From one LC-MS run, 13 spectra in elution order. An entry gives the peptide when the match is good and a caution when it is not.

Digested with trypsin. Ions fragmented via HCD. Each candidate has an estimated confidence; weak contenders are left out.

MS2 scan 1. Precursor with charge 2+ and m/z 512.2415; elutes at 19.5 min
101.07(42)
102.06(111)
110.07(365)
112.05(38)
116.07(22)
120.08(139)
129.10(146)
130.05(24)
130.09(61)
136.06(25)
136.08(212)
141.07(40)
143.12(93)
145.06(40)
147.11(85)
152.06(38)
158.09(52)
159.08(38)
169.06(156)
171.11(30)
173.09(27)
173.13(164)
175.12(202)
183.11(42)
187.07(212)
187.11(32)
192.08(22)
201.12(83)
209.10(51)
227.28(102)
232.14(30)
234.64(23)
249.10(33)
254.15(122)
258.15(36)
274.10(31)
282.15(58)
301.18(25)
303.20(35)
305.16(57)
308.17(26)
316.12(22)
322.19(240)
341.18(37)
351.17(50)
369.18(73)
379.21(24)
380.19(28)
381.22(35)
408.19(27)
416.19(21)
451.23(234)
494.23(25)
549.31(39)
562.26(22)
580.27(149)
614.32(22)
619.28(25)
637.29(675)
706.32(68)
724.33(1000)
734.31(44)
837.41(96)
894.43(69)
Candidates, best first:
- EGLSGEEFR (confident)
Mass error: +1.5 ppm
Explained intensity: 68%
Backbone bonds with an ion: 8 of 8
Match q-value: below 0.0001
Ions assigned: y6 = 724.33 | y5 = 637.29 | y2 = 322.19 | y3 = 451.23 | b2 = 187.07 | y1 = 175.12 | int. LS-CO = 173.13 | b2-H2O = 169.06 | y4 = 580.27 | F immonium = 120.08 | a1 = 102.06 | y7 = 837.41 | int. GL-CO = 143.12 | int. LS = 201.12 | b4-H2O = 369.18 | y8 = 894.43 | y6-H2O = 706.32 | b3-H2O = 282.15 | y2-NH3 = 305.16 | y1-NH3 = 158.09 | int. LS-H2O = 183.11 | int. SG = 145.06 | a2 = 159.08 | int. GLS = 258.15 | int. SGE = 274.10 | int. GL = 171.11 | y5-H2O = 619.28 | int. GEE = 316.12 | y4-H2O = 562.26

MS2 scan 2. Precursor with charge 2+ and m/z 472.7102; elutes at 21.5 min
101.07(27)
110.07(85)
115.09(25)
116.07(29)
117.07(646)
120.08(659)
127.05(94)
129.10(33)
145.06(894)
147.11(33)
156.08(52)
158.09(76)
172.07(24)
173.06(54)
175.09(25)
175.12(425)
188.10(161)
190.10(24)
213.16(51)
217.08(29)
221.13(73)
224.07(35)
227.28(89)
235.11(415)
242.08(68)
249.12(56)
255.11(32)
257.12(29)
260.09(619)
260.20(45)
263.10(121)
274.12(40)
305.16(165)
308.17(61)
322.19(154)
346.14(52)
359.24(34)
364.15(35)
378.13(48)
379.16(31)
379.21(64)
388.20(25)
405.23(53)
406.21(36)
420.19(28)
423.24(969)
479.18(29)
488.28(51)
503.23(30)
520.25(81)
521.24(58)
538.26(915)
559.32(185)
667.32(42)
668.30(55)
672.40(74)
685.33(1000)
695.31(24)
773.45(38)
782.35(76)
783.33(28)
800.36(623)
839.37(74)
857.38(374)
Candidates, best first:
- SGDFDTFR (confident)
Mass error: +2.4 ppm
Explained intensity: 86%
Backbone bonds with an ion: 7 of 7
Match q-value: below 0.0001
Ions assigned: y5 = 685.33 | y3 = 423.24 | y4 = 538.26 | b2 = 145.06 | F immonium = 120.08 | a2 = 117.07 | y6 = 800.36 | b3 = 260.09 | y1 = 175.12 | int. DF-CO = 235.11 | y7 = 857.38 | y2-NH3 = 305.16 | y2 = 322.19 | int. DF = 263.10 | b2-H2O = 127.05 | y4-H2O = 520.25 | y6-H2O = 782.35 | y1-NH3 = 158.09 | y7-H2O = 839.37 | int. TF-CO = 221.13 | b3-H2O = 242.08 | y4-NH3 = 521.24 | int. TF = 249.12 | y5-NH3 = 668.30 | int. GD = 173.06 | y3-H2O = 405.23 | int. FDT-H2O = 346.14 | int. DFD = 378.13 | y5-H2O = 667.32 | y3-NH3 = 406.21 | int. FDT = 364.15 | int. DFDT = 479.18 | int. DT = 217.08 | y7-H2O++ = 420.19 | y6-NH3 = 783.33
Probably mixed in: GNTLAELAR (2+), giving b2 = 172.07 | y3 = 359.24 | y4 = 488.28 | y5 = 559.32 | y6 = 672.40 | y7 = 773.45

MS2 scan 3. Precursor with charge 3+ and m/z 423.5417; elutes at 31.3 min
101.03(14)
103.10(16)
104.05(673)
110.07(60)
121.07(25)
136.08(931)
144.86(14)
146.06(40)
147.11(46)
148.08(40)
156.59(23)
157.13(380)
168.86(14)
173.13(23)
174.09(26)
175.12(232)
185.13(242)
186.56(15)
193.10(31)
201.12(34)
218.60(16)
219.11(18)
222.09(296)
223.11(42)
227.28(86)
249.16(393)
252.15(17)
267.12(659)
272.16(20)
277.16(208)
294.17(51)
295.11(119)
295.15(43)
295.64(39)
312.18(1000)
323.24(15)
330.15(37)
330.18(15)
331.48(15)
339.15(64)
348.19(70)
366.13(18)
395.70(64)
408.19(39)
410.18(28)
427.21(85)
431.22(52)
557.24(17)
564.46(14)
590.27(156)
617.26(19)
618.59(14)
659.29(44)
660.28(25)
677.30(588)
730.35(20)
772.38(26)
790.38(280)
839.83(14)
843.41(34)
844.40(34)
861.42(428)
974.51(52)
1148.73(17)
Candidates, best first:
- MYLALSYDHR (confident)
Mass error: +1.0 ppm
Explained intensity: 89%
Backbone bonds with an ion: 8 of 9
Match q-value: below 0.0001
Ions assigned: y2 = 312.18 | Y immonium = 136.08 | M immonium = 104.05 | a2 = 267.12 | y5 = 677.30 | y7 = 861.42 | int. YL-CO = 249.16 | int. LA-CO = 157.13 | y6 = 790.38 | int. LA = 185.13 | y1 = 175.12 | int. YL = 277.16 | y4 = 590.27 | b2 = 295.11 | y3 = 427.21 | int. YLA = 348.19 | y5++ = 339.15 | y6++ = 395.70 | H immonium = 110.07 | y8 = 974.51 | y7++ = 431.22 | y2-H2O = 294.17 | y5-H2O = 659.29 | y2-NH3 = 295.15 | y4++ = 295.64 | b3 = 408.19 | y5-H2O++ = 330.15 | int. LS = 201.12 | y7-H2O = 843.41 | y7-NH3 = 844.40 | y3-NH3 = 410.18 | y6-H2O = 772.38 | y5-NH3 = 660.28 | y2++ = 156.59 | int. LS-CO = 173.13 | int. ALS = 272.16 | int. SYD = 366.13

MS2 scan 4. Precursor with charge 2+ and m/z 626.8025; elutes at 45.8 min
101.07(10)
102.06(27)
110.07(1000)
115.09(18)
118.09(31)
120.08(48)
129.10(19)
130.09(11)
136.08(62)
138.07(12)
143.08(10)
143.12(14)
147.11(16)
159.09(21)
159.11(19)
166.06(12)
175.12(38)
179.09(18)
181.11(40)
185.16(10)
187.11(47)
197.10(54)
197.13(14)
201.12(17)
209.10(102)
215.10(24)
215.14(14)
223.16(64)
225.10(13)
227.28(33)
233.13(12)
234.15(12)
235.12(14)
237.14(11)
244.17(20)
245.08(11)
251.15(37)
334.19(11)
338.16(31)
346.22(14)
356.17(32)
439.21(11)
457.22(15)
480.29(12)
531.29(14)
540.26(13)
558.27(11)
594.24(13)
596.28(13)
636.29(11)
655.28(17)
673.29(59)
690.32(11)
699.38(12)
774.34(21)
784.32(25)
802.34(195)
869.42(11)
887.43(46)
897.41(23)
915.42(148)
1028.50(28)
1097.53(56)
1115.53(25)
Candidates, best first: no reliable match

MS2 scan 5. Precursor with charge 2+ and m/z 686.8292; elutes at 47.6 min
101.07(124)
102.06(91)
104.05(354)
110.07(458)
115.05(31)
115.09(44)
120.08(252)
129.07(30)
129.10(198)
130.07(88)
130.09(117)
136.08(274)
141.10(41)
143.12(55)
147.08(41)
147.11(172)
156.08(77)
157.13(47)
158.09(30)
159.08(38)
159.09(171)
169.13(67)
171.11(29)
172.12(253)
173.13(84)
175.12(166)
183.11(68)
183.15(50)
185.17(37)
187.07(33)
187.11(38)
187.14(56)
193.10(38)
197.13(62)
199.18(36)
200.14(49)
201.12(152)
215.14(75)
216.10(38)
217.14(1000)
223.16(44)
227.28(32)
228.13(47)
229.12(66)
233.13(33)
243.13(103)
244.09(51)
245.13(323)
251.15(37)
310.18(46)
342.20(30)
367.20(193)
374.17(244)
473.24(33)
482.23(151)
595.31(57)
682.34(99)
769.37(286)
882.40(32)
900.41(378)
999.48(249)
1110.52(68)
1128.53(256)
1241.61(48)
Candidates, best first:
- MLEVMSSIDGYK (likely)
- MLEVMSSLDGYK (unlikely)
These differ only by I and L, which have the same mass.
Ions assigned (best match): a2 = 217.14 | y8 = 900.41 | M immonium = 104.05 | b2 = 245.13 | y7 = 769.37 | Y immonium = 136.08 | y10 = 1128.53 | y9 = 999.48 | b3 = 374.17 | y1-H2O = 129.10 | y3 = 367.20 | y1 = 147.11 | int. SI = 201.12 | y4 = 482.23 | y1-NH3 = 130.09 | int. LE = 243.13 | y6 = 682.34 | E immonium = 102.06 | int. SI-CO = 173.13 | int. LE-CO = 215.14 | int. SI-H2O = 183.11 | y10-H2O = 1110.52 | int. EV = 229.12 | y5 = 595.31 | y11 = 1241.61 | y2 = 310.18 | b4 = 473.24 | y8-H2O = 882.40 | int. LEV = 342.20

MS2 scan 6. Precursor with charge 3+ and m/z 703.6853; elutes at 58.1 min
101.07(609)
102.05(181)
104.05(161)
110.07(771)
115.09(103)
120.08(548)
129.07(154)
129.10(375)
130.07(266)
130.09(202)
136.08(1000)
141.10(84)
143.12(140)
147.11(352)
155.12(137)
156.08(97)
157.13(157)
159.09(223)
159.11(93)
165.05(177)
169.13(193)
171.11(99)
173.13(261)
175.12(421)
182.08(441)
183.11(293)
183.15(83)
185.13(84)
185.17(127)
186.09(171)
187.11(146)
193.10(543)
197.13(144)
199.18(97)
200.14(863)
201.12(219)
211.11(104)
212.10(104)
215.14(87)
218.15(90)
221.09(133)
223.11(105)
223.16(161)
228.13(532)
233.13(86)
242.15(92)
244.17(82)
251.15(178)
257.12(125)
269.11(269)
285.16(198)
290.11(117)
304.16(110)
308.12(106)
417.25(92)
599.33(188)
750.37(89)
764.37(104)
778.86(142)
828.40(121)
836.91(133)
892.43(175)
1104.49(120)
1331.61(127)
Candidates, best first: no reliable match

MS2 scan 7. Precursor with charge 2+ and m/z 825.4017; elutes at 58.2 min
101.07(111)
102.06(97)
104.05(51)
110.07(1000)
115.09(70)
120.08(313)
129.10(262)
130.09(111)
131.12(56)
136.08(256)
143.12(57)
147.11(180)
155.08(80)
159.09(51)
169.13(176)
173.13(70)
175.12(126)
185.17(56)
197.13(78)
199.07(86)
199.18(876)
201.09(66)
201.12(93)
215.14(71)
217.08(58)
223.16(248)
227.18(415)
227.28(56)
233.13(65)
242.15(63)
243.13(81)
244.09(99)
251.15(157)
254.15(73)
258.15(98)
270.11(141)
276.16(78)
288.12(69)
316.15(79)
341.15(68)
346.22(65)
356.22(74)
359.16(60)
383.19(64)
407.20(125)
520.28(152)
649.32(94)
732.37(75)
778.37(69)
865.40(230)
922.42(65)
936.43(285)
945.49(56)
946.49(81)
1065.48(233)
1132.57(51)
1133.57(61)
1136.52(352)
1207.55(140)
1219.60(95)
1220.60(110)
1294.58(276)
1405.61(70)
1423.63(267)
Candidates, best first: not identified

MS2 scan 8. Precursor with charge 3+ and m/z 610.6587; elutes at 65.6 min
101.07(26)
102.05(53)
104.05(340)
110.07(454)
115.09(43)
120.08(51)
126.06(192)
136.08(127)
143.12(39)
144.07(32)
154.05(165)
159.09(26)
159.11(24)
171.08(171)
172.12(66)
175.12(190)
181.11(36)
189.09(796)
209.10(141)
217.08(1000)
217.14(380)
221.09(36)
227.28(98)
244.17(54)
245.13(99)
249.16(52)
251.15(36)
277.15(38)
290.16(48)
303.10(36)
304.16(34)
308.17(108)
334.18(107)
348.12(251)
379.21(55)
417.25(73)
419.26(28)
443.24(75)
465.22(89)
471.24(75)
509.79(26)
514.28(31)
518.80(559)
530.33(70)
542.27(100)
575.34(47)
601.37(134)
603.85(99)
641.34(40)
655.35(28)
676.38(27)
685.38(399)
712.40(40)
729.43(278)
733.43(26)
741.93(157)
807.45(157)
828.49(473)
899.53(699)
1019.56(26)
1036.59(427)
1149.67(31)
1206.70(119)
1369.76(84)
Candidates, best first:
- SEMIYGIHAVQALLER (confident)
Mass error: +2.0 ppm
Explained intensity: 87%
Backbone bonds with an ion: 14 of 15
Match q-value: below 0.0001
Ions assigned: b2 = 217.08 | a2 = 189.09 | y8 = 899.53 | y9++ = 518.80 | y7 = 828.49 | H immonium = 110.07 | y9 = 1036.59 | y12++ = 685.38 | int. MI-CO = 217.14 | M immonium = 104.05 | y6 = 729.43 | b3 = 348.12 | y1 = 175.12 | y13++ = 741.93 | y14++ = 807.45 | int. HA = 209.10 | y5 = 601.37 | Y immonium = 136.08 | y11 = 1206.70 | int. GIH = 308.17 | int. IYG = 334.18 | b10-H2O++ = 542.27 | y11++ = 603.85 | int. MI = 245.13 | int. MIYG = 465.22 | y12 = 1369.76 | int. YGIH = 471.24 | y3 = 417.25 | y4 = 530.33 | int. GIHA = 379.21 | E immonium = 102.05 | int. IY-CO = 249.16 | y10++ = 575.34 | y6-NH3 = 712.40 | int. IY = 277.15 | int. IH = 251.15 | int. YG = 221.09 | int. HA-CO = 181.11 | y2 = 304.16 | y10 = 1149.67 | y12-H2O++ = 676.38 | y9-H2O++ = 509.79 | y9-NH3 = 1019.56 | Q immonium = 101.07

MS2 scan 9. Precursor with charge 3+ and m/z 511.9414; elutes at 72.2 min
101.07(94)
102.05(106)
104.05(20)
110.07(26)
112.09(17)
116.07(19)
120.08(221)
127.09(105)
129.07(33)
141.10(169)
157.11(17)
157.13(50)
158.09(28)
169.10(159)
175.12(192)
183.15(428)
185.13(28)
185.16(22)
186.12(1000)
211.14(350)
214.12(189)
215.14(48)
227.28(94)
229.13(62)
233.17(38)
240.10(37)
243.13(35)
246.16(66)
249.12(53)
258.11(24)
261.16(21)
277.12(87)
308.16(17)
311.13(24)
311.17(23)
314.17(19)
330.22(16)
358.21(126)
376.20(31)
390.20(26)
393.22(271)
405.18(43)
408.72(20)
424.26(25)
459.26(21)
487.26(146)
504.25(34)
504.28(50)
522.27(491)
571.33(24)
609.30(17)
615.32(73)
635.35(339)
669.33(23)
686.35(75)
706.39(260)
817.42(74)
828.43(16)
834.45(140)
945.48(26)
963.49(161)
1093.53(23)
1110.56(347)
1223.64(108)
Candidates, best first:
- NVPLFEQALEFAR (confident)
Mass error: +2.4 ppm
Explained intensity: 88%
Backbone bonds with an ion: 11 of 12
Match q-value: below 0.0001
Ions assigned: a2 = 186.12 | y4 = 522.27 | int. PL-CO = 183.15 | int. PL = 211.14 | y9 = 1110.56 | y5 = 635.35 | y3 = 393.22 | y6 = 706.39 | F immonium = 120.08 | y1 = 175.12 | b2 = 214.12 | y8 = 963.49 | int. PLFE = 487.26 | y7 = 834.45 | int. PLF = 358.21 | y10 = 1223.64 | E immonium = 102.05 | Q immonium = 101.07 | int. FE = 277.12 | int. PLFEQA = 686.35 | y7-NH3 = 817.42 | int. PLFEQ = 615.32 | y2 = 246.16 | y2-NH3 = 229.13 | int. FE-CO = 249.12 | int. AL-CO = 157.13 | int. LE-CO = 215.14 | int. FEQ = 405.18 | int. LF-CO = 233.17 | int. EQ-H2O = 240.10 | int. LE = 243.13 | y3-NH3 = 376.20 | y1-NH3 = 158.09 | int. AL = 185.13 | int. LFE = 390.20 | y8-H2O = 945.48 | b4 = 424.26 | b5 = 571.33 | int. EQ = 258.11 | b3 = 311.17 | y9-NH3 = 1093.53 | int. LF = 261.16 | y7-H2O++ = 408.72 | int. ALE = 314.17 | y1-H2O = 157.11 | R-NH3 immonium = 112.09 | b7 = 828.43

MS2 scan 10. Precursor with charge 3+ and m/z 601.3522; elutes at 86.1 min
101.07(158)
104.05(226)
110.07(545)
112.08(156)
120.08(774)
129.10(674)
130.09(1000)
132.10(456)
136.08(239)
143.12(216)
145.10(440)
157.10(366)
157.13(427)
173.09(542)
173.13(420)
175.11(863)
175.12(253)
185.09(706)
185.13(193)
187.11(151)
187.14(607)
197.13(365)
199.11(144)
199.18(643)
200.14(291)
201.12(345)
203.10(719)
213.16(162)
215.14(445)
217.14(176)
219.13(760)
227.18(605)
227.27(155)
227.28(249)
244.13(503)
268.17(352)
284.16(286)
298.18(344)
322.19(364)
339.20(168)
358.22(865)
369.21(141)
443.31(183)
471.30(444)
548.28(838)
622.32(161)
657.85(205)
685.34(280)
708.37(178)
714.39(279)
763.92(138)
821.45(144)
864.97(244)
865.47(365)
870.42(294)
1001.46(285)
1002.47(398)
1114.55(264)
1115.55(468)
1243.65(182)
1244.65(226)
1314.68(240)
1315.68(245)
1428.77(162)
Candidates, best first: unidentified

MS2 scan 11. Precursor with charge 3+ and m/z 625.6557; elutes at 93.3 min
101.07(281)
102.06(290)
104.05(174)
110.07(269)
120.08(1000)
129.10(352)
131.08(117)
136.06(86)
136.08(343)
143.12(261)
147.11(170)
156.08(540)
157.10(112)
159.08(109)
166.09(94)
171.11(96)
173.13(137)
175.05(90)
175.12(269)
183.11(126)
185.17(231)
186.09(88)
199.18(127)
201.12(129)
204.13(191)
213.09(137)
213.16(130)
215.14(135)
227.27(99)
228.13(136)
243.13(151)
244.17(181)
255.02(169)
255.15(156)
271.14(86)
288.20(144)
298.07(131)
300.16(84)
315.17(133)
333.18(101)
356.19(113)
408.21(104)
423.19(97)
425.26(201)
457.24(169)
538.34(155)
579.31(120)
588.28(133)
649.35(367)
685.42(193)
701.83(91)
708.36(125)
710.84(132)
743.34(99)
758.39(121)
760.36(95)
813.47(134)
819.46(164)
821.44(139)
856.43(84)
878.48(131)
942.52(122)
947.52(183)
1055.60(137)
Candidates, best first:
- ISYISTGGGAFLEFVEGK (probable)
Mass error: -0.5 ppm
Explained intensity: 31%
Backbone bonds with an ion: 7 of 17
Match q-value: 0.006
Ions assigned: F immonium = 120.08 | y1-H2O = 129.10 | Y immonium = 136.08 | E immonium = 102.06 | y2 = 204.13 | y1 = 147.11 | y7 = 821.44 | a2 = 173.13 | y3-H2O = 315.17 | b2 = 201.12 | b2-H2O = 183.11 | y6 = 708.36 | y5 = 579.31 | y3 = 333.18 | int. GGA = 186.09
Probably mixed in: SAIGAGLGSLVGAGIGALSSSK (3+), giving b2 = 159.08 | y4 = 408.21 | b6 = 457.24 | y7 = 649.35 | y9 = 819.46 | y11 = 947.52

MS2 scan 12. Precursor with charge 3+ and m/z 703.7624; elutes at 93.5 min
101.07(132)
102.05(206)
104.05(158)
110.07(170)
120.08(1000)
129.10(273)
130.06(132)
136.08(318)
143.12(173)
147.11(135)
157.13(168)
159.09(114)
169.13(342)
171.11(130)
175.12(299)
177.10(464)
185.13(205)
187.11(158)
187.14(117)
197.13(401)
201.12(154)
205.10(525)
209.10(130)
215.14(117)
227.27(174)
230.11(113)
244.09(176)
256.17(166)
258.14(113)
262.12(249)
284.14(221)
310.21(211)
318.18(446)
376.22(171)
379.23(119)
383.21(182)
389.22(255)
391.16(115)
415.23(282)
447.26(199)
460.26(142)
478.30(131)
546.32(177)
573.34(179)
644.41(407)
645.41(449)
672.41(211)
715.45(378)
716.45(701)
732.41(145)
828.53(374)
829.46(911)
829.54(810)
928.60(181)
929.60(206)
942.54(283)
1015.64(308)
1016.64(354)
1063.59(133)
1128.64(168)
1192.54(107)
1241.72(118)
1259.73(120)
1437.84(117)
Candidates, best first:
- GFLALAVPVLSVLPWVATQK (probable)
Mass error: +12.1 ppm
Explained intensity: 45%
Backbone bonds with an ion: 14 of 19
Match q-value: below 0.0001
Ions assigned: F immonium = 120.08 | y7 = 829.46 | b2 = 205.10 | a2 = 177.10 | b3 = 318.18 | a7 = 644.41 | y8 = 942.54 | y7++ = 415.23 | y1-H2O = 129.10 | b4 = 389.22 | b7 = 672.41 | int. PVL = 310.21 | y4 = 447.26 | int. PWV = 383.21 | b6 = 573.34 | y5 = 546.32 | y3 = 376.22 | y10 = 1128.64 | int. ALA = 256.17 | y6 = 732.41 | y1 = 147.11 | Q immonium = 101.07 | y11 = 1241.72 | y13 = 1437.84 | W immonium = 159.09 | y2-NH3 = 258.14

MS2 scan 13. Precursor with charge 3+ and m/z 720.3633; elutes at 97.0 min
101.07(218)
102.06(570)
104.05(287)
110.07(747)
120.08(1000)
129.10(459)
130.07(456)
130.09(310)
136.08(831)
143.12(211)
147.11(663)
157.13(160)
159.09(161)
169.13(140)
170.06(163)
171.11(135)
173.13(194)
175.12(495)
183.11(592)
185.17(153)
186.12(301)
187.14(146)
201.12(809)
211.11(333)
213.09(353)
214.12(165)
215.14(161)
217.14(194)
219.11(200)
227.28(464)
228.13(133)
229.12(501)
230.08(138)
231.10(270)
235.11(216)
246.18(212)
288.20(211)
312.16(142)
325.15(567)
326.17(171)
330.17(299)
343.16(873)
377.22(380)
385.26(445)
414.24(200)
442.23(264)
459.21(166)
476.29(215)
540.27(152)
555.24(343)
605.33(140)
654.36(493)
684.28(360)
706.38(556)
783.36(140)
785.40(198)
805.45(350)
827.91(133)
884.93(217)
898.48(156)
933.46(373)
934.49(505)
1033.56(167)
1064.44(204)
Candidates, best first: unidentified
A peptide near this m/z would explain some peaks: EVNVPDIGGDEVEVTEVMVK (3+), giving y1 = 147.11 | b2 = 229.12 | y2 = 246.18 | b3 = 343.16 | y3 = 377.22 | b4 = 442.23 | y4 = 476.29 | y5 = 605.33 | y6 = 706.38 | y7 = 805.45 | y8 = 934.49 | y9 = 1033.56